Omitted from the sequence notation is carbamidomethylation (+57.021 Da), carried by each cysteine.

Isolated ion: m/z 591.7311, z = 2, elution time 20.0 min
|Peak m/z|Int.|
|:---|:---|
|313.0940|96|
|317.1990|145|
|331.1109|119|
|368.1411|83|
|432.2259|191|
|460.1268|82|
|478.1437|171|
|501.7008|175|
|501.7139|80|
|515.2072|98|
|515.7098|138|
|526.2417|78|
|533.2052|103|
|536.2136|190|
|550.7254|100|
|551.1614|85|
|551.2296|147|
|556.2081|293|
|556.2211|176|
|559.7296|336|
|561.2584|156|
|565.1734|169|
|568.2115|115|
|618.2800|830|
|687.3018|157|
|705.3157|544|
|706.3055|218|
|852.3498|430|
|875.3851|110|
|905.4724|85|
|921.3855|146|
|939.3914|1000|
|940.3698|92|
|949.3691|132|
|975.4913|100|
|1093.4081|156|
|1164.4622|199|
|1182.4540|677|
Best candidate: [+27.9949]-ACSMSGEDAAR (confidence 0.75) or ACS[+27.9949]MSGEDAAR (confidence 0.10)
The doubt is over which residue is modified.
Labelled peaks (best match): 317.1990: y3, 432.2259: y4, 460.1268: b4-H2O, 478.1437: b4, 533.2052: y10-H2O^2+, 561.2584: y5, 565.1734: b5, 618.2800: y6, 687.3018: y7-H2O, 705.3157: y7, 1182.4540: precursor

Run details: The digest was prepared with trypsin. MS/MS acquired on timsTOF HT.